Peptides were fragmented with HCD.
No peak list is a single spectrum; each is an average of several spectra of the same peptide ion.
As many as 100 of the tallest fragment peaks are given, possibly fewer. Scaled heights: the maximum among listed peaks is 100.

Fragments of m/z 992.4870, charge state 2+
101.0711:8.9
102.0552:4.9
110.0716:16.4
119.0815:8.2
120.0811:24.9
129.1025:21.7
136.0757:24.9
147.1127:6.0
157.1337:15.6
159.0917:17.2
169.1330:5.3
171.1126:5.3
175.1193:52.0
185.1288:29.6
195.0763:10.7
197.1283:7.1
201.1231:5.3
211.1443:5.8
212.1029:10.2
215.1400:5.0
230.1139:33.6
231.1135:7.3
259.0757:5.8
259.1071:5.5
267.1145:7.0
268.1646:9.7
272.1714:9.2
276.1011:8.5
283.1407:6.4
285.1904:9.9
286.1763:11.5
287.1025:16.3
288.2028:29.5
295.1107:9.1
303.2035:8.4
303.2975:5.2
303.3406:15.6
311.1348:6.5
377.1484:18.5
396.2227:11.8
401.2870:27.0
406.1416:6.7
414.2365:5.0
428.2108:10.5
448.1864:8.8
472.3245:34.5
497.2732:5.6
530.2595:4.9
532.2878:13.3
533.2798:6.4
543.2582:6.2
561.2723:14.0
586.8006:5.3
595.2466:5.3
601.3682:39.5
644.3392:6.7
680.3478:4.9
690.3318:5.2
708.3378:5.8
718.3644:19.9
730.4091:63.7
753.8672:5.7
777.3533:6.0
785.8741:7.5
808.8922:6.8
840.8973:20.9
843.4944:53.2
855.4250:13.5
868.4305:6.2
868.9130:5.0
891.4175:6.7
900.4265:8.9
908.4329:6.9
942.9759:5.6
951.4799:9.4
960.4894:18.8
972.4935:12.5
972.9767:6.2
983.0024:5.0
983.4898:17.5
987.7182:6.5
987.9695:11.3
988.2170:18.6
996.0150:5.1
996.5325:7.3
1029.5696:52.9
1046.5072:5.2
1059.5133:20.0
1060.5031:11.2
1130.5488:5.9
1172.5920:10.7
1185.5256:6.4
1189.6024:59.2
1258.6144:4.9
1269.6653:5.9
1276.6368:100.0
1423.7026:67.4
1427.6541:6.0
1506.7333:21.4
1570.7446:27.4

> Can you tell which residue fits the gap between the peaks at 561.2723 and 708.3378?
gap=147.0655; residue=phenylalanine (F); residue mass=147.0684

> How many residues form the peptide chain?
16 amino acid residues.

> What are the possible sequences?
1) LATQM(+15.99)FSC(+57.02)WLEEALLR (prob. 0.99)

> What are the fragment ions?
101.0711: Imm-Q, 102.0552: Imm-E, 120.0811: Imm-F, 157.1337: a2, 159.0917: Imm-W, 175.1193: y1, 185.1288: b2, 212.1029: TQ-H2O internal, 230.1139: TQ internal, 231.1135: TQ internal iso1, 267.1145: M(+15.99)F-CO internal, 268.1646: b3-H2O, 276.1011: QM(+15.99) internal, 286.1763: b3, 288.2028: y2, 295.1107: M(+15.99)F internal, 377.1484: TQM(+15.99) internal, 396.2227: b4-H2O, 401.2870: y3, 414.2365: b4, 448.1864: ATQM(+15.99) internal, 472.3245: y4, 497.2732: b5-CH4SO, 533.2798: a5, 543.2582: b5-H2O, 561.2723: b5, 601.3682: y5, 644.3392: b6-CH4SO, 680.3478: a6, 690.3318: b6-H2O, 708.3378: b6, 730.4091: y6, 753.8672: y12-CH4SO++, 777.3533: b7-H2O, 785.8741: y12++, 840.8973: y13-H2O++, 843.4944: y7, 868.4305: y14-CH4SO++, 891.4175: y14-H2O++, 900.4265: y14++, 960.4894: prec-CH4SO++, 983.4898: prec-H2O++, 1029.5696: y8, 1189.6024: y9, 1258.6144: y10-H2O, 1276.6368: y10, 1423.7026: y11, 1506.7333: y12-CH4SO, 1570.7446: y12

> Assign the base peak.
The identity of the m/z 1276.6368 peak is y10: the last 10 residues (SCWLEEALLR), charge 1+.